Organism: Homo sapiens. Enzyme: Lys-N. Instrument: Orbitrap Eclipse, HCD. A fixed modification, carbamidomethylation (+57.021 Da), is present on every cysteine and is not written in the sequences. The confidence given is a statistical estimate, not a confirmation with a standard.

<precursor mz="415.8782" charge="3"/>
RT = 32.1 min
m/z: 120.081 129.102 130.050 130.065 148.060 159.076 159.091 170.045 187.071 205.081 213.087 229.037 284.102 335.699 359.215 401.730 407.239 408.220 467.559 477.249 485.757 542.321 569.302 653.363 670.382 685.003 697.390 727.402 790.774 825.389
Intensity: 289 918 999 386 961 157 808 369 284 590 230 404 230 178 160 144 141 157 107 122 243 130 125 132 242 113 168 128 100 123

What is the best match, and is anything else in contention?
KKGDLQWNAGE (prob. 99%)

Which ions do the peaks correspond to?
148.060 (y1+); 205.081 (y2+); 129.102 (b2++); 542.321 (b5+); 670.382 (b6+); 335.699 (b6++); 485.757 (b8++); 130.050 (y1-H2O+); 187.071 (y2-H2O+); 653.363 (b6-NH3+); 477.249 (b8-NH3++); 159.091 (W immonium)

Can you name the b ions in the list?
b2, b5, b6 and b8.

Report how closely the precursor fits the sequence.
Computed m/z 415.8789, giving -1.7 ppm error.

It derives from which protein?
Clathrin coat assembly protein AP180 (SNAP91, O60641), residues 776 to 786.

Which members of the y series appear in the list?
y1 and y2.